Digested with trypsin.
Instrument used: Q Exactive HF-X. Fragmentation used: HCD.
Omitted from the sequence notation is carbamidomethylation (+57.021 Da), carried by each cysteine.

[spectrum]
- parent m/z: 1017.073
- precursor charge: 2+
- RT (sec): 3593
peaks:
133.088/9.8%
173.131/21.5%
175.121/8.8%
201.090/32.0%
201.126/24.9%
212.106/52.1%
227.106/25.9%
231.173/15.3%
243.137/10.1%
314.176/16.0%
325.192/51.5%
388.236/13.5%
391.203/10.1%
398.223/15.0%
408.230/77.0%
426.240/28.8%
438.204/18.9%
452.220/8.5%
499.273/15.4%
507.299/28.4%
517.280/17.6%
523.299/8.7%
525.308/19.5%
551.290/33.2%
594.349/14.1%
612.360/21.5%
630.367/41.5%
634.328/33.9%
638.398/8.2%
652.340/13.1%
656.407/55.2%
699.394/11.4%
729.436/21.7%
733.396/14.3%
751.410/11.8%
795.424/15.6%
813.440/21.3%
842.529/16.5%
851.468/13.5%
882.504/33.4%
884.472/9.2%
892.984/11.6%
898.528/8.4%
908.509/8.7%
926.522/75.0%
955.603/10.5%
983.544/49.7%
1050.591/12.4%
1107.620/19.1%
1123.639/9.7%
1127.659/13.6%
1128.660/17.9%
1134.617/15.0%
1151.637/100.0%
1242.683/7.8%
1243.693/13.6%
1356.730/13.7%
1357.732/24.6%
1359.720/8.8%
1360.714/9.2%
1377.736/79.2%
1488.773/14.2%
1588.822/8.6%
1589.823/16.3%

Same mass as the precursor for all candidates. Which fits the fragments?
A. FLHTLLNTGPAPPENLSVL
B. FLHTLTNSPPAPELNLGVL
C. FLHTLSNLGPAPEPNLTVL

C - FLHTLSNLGPAPEPNLTVL. For the b and y ions, the match counts are 6 for A, 4 for B and 16 for C.

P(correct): 99%
Peak annotations:
internal-LS-CO: 173.131
internal-LS: 201.126
internal-PN: 212.106
internal-PE: 227.106
y2: 231.173
internal-PNL: 325.192
b3: 398.223
internal-PNLT: 426.240
internal-PEPN: 438.204
b4: 499.273
internal-PNLTV: 525.308
internal-PEPNL: 551.290
b5-H2O: 594.349
b5: 612.360
y6-H2O: 638.398
internal-PEPNLT: 652.340
y6: 656.407
b6: 699.394
b7-H2O: 795.424
b7: 813.440
b16++: 851.468
y8: 882.504
b17-H2O++: 892.984
a8: 898.528
b8-H2O: 908.509
b8: 926.522
b9: 983.544
y10: 1050.591
y11: 1107.620
a11: 1123.639
b11-NH3: 1134.617
b11: 1151.637
b13-H2O: 1359.720
b13-NH3: 1360.714
b13: 1377.736
b15: 1588.822
b15 iso1: 1589.823